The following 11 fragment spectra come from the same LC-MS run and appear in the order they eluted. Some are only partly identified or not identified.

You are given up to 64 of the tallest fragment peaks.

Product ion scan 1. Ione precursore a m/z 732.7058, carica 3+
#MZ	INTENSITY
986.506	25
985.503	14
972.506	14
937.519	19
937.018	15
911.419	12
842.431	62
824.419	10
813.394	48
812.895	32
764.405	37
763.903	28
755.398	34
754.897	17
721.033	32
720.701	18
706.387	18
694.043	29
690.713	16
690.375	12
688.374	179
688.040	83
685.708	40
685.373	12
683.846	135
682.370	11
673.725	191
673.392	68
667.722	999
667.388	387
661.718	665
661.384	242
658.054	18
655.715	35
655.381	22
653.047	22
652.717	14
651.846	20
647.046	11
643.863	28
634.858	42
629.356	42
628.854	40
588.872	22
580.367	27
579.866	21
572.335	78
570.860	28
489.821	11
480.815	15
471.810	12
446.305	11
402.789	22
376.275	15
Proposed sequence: [TMT6plex]-ARDGGSS[Phospho]PTS[Phospho]SAK[TMT6plex]K[TMT6plex], 0.50; [TMT6plex]-ARDGGSS[Phospho]PT[Phospho]SSAK[TMT6plex]K[TMT6plex], 0.15; [TMT6plex]-ARDGGSS[Phospho]PTSS[Phospho]AK[TMT6plex]K[TMT6plex], 0.15; [TMT6plex]-ARDGGS[Phospho]SPTS[Phospho]SAK[TMT6plex]K[TMT6plex], 0.05
Fragment matches (best match):
m/z 376.275: y1
m/z 402.789: y3^2+
m/z 446.305: y4^2+
m/z 480.815: y5-H3PO4^2+
m/z 572.335: b3
m/z 579.866: y7-H3PO4^2+
m/z 580.367: y7-H3PO4^2+ iso1
m/z 628.854: y7^2+
m/z 629.356: b4
m/z 755.398: b6-H2O
m/z 763.903: y11-H3PO4^2+
m/z 764.405: y11-H3PO4^2+ iso1
m/z 812.895: y11^2+
m/z 813.394: y11^2+ iso1
m/z 842.431: b7-H3PO4

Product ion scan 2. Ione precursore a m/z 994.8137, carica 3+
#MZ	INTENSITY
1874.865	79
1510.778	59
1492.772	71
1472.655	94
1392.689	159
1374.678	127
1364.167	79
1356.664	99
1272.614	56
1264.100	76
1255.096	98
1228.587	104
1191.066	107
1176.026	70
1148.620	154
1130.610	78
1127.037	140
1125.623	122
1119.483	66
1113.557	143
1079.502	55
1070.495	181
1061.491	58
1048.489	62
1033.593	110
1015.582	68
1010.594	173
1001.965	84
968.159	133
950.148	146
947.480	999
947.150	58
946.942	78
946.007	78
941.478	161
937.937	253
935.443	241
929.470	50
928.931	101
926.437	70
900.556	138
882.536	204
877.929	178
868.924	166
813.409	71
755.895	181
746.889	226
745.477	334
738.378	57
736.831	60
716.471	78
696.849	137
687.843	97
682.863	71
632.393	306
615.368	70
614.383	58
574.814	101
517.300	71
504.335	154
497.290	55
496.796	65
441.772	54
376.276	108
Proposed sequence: [TMT6plex]-K[TMT6plex]ET[Phospho]TDDEDEQQDQHLQQK[TMT6plex], 0.60; [TMT6plex]-K[TMT6plex]ETT[Phospho]DDEDEQQDQHLQQK[TMT6plex], 0.40
Fragment matches (best match):
m/z 376.276: y1
m/z 441.772: y5^2+
m/z 497.290: y6-NH3^2+
m/z 504.335: y2
m/z 614.383: y3-H2O
m/z 615.368: y3-NH3
m/z 632.393: y3
m/z 682.863: y9-NH3^2+
m/z 687.843: b8-H3PO4^2+
m/z 716.471: b2
m/z 736.831: b8^2+
m/z 745.477: y4
m/z 746.889: y10-H2O^2+
m/z 755.895: y10^2+
m/z 813.409: y11^2+
m/z 868.924: y12-H2O^2+
m/z 877.929: y12^2+
m/z 882.536: y5
m/z 900.556: b4-H3PO4
m/z 926.437: y13-H2O^2+
m/z 935.443: y13^2+
m/z 937.937: b12-H3PO4^2+
m/z 1001.965: b13-H3PO4^2+
m/z 1010.594: y6
m/z 1015.582: b5-H3PO4
m/z 1070.495: b14-H3PO4^2+
m/z 1113.557: b5
m/z 1119.483: b14^2+
m/z 1125.623: y7
m/z 1127.037: b15-H3PO4^2+
m/z 1130.610: b6-H3PO4
m/z 1176.026: b15^2+
m/z 1191.066: b16-H3PO4^2+
m/z 1228.587: b6
m/z 1255.096: b17-H3PO4^2+
m/z 1374.678: b8-H3PO4
m/z 1472.655: b8
m/z 1492.772: y10-H2O
m/z 1510.778: y10
m/z 1874.865: b12-H3PO4

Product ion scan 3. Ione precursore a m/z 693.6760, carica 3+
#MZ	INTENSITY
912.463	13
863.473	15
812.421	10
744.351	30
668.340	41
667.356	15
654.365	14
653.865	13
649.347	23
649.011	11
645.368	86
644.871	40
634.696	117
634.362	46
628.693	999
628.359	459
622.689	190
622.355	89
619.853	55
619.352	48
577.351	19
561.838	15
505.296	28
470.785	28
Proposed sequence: [TMT6plex]-ESK[TMT6plex]HS[Phospho]LDS[Phospho]SNK[TMT6plex], 0.75; [TMT6plex]-ES[Phospho]K[TMT6plex]HSLDS[Phospho]SNK[TMT6plex], 0.10; [TMT6plex]-ESK[TMT6plex]HS[Phospho]LDSS[Phospho]NK[TMT6plex], 0.05
Fragment matches (best match):
m/z 470.785: b4^2+
m/z 505.296: b5-H3PO4^2+
m/z 561.838: b6-H3PO4^2+
m/z 577.351: y3
m/z 619.352: b7-H3PO4^2+
m/z 619.853: b7-H3PO4^2+ iso1
m/z 668.340: b7^2+
m/z 744.351: y4

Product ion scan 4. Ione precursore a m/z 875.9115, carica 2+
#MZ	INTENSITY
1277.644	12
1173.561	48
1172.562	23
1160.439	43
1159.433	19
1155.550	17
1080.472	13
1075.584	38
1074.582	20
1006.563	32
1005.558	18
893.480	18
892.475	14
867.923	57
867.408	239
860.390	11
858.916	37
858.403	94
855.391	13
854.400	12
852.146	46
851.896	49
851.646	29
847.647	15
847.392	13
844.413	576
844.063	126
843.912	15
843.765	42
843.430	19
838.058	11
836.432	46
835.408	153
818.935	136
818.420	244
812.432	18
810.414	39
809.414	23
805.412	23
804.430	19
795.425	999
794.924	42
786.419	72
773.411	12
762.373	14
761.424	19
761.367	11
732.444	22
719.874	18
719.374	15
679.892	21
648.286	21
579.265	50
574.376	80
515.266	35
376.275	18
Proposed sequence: [TMT6plex]-M[Oxidation]SDS[Phospho]IC[Carbamidomethyl]GTPTK[TMT6plex], 0.90
Fragment matches:
m/z 376.275: y1
m/z 515.266: b3-CH4SO
m/z 574.376: y3
m/z 579.265: b3
m/z 648.286: b4-H3PO4
m/z 732.444: y5
m/z 761.367: b5-H3PO4
m/z 843.912: parent-CH4SO^2+
m/z 892.475: y6
m/z 1005.558: y7
m/z 1074.582: y8-H3PO4
m/z 1159.433: b8-H2O
m/z 1172.562: y8

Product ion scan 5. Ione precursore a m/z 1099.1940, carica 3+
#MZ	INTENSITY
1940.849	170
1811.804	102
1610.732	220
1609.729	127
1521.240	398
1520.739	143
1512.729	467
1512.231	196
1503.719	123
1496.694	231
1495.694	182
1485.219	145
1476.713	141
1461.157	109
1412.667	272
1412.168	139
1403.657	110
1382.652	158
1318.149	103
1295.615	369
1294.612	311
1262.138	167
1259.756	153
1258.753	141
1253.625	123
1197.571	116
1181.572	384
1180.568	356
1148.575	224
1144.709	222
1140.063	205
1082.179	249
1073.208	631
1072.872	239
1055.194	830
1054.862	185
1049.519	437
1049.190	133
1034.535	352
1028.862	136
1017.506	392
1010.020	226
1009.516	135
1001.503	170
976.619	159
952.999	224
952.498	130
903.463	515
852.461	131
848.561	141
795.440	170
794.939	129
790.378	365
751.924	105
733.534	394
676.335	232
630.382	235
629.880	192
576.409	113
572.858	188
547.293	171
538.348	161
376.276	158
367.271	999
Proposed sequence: [TMT6plex]-TSEENINYNSNNSNENS[Phospho]VQDK[TMT6plex]K[TMT6plex], 0.99
Fragment matches:
m/z 367.271: y2^2+
m/z 376.276: y1
m/z 538.348: y5^2+
m/z 547.293: b3
m/z 572.858: y6-H3PO4^2+
m/z 629.880: y7-H3PO4^2+
m/z 630.382: y7-H3PO4^2+ iso1
m/z 676.335: b4
m/z 733.534: y2
m/z 790.378: b5
m/z 794.939: y10-H3PO4^2+
m/z 795.440: y10-H3PO4^2+ iso1
m/z 848.561: y3
m/z 903.463: b6
m/z 952.498: y13-H3PO4^2+
m/z 952.999: y13-H3PO4^2+ iso1
m/z 976.619: y4
m/z 1009.516: y14-H3PO4^2+
m/z 1010.020: y14-H3PO4^2+ iso1
m/z 1017.506: b7
m/z 1144.709: y6-H3PO4
m/z 1180.568: b8
m/z 1181.572: b8 iso1
m/z 1258.753: y7-H3PO4
m/z 1259.756: y7-H3PO4 iso1
m/z 1294.612: b9
m/z 1295.615: b9 iso1
m/z 1495.694: b11
m/z 1496.694: b11 iso1
m/z 1609.729: b12
m/z 1610.732: b12 iso1

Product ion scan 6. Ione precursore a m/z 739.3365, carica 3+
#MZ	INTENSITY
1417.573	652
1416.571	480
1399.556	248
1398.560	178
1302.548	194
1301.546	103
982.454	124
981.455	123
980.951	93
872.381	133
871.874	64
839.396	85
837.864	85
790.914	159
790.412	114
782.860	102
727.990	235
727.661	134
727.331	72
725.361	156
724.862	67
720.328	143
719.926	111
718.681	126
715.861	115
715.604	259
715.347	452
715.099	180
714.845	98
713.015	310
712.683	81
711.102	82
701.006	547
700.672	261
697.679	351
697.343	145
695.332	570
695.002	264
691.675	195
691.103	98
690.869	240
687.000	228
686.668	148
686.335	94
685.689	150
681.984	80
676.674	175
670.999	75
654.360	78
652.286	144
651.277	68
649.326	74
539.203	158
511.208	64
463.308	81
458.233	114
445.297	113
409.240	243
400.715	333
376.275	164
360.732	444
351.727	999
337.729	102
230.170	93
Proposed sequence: [Acetyl]-MNNHIC[Carbamidomethyl]AFRDDT[Phospho]RSK[TMT6plex], 0.65; [Acetyl]-MNNHIC[Carbamidomethyl]AFRDDTRS[Phospho]K[TMT6plex], 0.25
Fragment matches (best match):
m/z 230.170: intact tag
m/z 351.727: y4-H3PO4^2+
m/z 376.275: y1
m/z 400.715: y4^2+
m/z 409.240: y5-H3PO4^2+
m/z 445.297: y2-H2O
m/z 458.233: y5^2+
m/z 463.308: y2
m/z 511.208: a4
m/z 539.203: b4
m/z 651.277: b10^2+
m/z 652.286: b5
m/z 782.860: y10^2+
m/z 790.412: y11-H3PO4^2+
m/z 790.914: y11-H3PO4^2+ iso1
m/z 839.396: y11^2+
m/z 871.874: b14-H3PO4^2+
m/z 872.381: b14-H3PO4^2+ iso1
m/z 1301.546: b10
m/z 1398.560: b11-H2O
m/z 1399.556: b11-NH3
m/z 1416.571: b11
m/z 1417.573: b11 iso1

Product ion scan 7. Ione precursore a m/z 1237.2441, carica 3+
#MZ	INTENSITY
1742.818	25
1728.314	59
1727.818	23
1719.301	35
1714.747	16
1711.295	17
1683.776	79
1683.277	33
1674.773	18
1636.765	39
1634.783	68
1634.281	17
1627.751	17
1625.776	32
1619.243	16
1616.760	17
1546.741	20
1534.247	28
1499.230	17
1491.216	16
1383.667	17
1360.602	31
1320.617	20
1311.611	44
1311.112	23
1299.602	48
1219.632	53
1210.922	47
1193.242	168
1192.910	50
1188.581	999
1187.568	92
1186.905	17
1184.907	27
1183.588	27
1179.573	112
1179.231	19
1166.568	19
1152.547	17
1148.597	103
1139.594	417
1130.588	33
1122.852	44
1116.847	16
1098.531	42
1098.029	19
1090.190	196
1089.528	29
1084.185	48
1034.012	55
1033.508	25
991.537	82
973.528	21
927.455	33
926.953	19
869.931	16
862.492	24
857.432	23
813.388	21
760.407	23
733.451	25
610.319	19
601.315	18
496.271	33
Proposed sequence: [TMT6plex]-DSNS[Phospho]NK[TMT6plex]DSEENVNLNQYNDEERNSK[TMT6plex], 0.40; [TMT6plex]-DS[Phospho]NSNK[TMT6plex]DSEENVNLNQYNDEERNSK[TMT6plex], 0.30; [TMT6plex]-DSNSNK[TMT6plex]DS[Phospho]EENVNLNQYNDEERNSK[TMT6plex], 0.25
Fragment matches (best match):
m/z 496.271: y6^2+
m/z 601.315: b7-H3PO4^2+
m/z 733.451: y4
m/z 813.388: y11^2+
m/z 862.492: y5
m/z 869.931: y12^2+
m/z 926.953: y13^2+
m/z 927.455: y13^2+ iso1
m/z 973.528: y6-H2O
m/z 991.537: y6
m/z 1033.508: y15^2+
m/z 1034.012: y15^2+ iso1
m/z 1089.528: y7-NH3
m/z 1098.029: y16^2+
m/z 1098.531: y16^2+ iso1
m/z 1166.568: b6-H2O
m/z 1299.602: b7
m/z 1311.112: b19-H3PO4^2+
m/z 1311.611: b19-H3PO4^2+ iso1
m/z 1383.667: y9
m/z 1499.230: y21^2+
m/z 1546.741: b10-H3PO4
m/z 1625.776: y11
m/z 1634.281: y24-H3PO4^2+
m/z 1683.277: y24^2+
m/z 1683.776: y24^2+ iso1

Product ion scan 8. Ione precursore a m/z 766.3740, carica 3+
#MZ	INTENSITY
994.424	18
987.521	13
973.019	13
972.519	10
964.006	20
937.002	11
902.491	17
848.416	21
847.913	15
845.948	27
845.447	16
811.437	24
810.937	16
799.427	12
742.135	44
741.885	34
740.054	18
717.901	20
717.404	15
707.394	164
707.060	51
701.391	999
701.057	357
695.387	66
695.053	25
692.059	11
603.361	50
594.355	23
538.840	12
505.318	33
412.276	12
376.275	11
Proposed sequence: [TMT6plex]-S[Phospho]LS[Phospho]YHDEVK[TMT6plex]DEK[TMT6plex], 0.90
Fragment matches:
m/z 376.275: y1
m/z 412.276: b2-H3PO4
m/z 505.318: y2
m/z 538.840: y5^2+
m/z 594.355: y6-H2O^2+
m/z 603.361: y6^2+
m/z 810.937: y9^2+
m/z 811.437: y9^2+ iso1
m/z 845.447: y10-H3PO4^2+
m/z 845.948: y10-H3PO4^2+ iso1
m/z 847.913: b10-H3PO4^2+
m/z 848.416: b10-H3PO4^2+ iso1
m/z 994.424: b6-H3PO4

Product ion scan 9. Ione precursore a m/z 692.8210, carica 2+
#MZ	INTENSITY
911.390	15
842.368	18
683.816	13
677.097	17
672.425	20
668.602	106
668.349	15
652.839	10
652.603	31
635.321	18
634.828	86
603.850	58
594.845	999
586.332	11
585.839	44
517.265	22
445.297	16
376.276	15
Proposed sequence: [TMT6plex]-S[Phospho]MSNIS[Phospho]K[TMT6plex], 0.45; [TMT6plex]-SMS[Phospho]NIS[Phospho]K[TMT6plex], 0.45
Fragment matches (best match):
m/z 376.276: y1
m/z 445.297: y2-H3PO4
m/z 517.265: b3-H3PO4
m/z 672.425: y4-H3PO4
m/z 683.816: parent-H2O^2+
m/z 842.368: b5
m/z 911.390: b6-H3PO4

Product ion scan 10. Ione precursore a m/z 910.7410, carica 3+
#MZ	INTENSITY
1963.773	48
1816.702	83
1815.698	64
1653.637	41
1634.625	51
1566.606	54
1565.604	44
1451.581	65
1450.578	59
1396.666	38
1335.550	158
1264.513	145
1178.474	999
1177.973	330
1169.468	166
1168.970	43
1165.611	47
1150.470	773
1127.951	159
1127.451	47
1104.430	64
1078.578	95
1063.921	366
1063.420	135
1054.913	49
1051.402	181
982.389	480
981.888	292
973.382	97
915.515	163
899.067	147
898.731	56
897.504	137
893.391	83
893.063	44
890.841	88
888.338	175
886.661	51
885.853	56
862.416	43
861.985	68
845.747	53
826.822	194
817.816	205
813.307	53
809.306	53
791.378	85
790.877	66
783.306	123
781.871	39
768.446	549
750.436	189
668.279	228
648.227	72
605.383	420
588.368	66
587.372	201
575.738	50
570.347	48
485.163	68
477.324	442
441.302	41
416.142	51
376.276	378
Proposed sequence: [TMT6plex]-STNEM[Oxidation]Y[Phospho]VNADDSYFYQTK[TMT6plex], 0.65; [TMT6plex]-S[Phospho]TNEM[Oxidation]YVNADDSYFYQTK[TMT6plex], 0.25; [TMT6plex]-ST[Phospho]NEM[Oxidation]YVNADDSYFYQTK[TMT6plex], 0.05
Fragment matches (best match):
m/z 376.276: y1
m/z 416.142: internal NADD
m/z 477.324: y2
m/z 587.372: y3-H2O
m/z 605.383: y3
m/z 750.436: y4-H2O
m/z 768.446: y4
m/z 781.871: y11-H2O^2+
m/z 790.877: y11^2+
m/z 791.378: y11^2+ iso1
m/z 897.504: y5-H2O
m/z 915.515: y5
m/z 1051.402: b6
m/z 1078.578: y6
m/z 1150.470: b7
m/z 1165.611: y7
m/z 1264.513: b8
m/z 1335.550: b9
m/z 1450.578: b10
m/z 1451.581: b10 iso1
m/z 1565.604: b11
m/z 1566.606: b11 iso1
m/z 1634.625: b12-H2O
m/z 1815.698: b13
m/z 1816.702: b13 iso1

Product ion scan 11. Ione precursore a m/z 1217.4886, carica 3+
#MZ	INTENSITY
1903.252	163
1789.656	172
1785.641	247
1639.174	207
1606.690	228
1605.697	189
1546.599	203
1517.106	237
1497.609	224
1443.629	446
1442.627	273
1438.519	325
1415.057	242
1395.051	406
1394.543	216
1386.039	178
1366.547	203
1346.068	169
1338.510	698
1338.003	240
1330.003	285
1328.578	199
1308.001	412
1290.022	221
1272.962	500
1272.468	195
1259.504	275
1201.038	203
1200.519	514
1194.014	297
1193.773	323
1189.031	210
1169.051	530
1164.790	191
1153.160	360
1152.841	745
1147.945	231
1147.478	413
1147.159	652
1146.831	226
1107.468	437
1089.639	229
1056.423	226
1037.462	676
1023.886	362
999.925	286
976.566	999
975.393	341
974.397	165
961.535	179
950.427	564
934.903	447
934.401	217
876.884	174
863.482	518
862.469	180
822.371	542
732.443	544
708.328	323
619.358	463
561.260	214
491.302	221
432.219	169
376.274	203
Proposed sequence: [TMT6plex]-S[Phospho]QNNAS[Phospho]GENFSQMNFYNQYSGANFEQER, 0.75; [TMT6plex]-SQNNAS[Phospho]GENFS[Phospho]QMNFYNQYSGANFEQER, 0.10
Fragment matches (best match):
m/z 432.219: y3
m/z 561.260: y4
m/z 708.328: y5
m/z 822.371: y6
m/z 876.884: y14^2+
m/z 950.427: y8
m/z 1037.462: y9
m/z 1200.519: y10
m/z 1328.578: y11
m/z 1438.519: b10
m/z 1442.627: y12
m/z 1443.629: y12 iso1
m/z 1605.697: y13
m/z 1606.690: y13 iso1

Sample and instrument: The sample analysed here came from Plasmodium falciparum 3D7. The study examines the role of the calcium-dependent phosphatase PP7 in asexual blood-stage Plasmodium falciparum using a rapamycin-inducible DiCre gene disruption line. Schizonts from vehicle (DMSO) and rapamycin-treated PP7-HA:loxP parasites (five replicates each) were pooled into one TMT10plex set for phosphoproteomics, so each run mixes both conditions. Experimental condition: strain: 3D7 DiCre PP7-HA:loxP; material: schizonts (saponin-lysed parasite pellet); medium: RPMI 1640 with Albumax II in human erythrocytes; extract: SMOAC phosphopeptide enrichment, basic reversed-phase fractionation; tmt channels: vehicle (DMSO) vs rapamycin-induced PP7 disruption, 5 each; fraction: fraction 4. The proteins were cleaved with trypsin. Mass spectrometer: Orbitrap Eclipse. Fragmentation method: CID.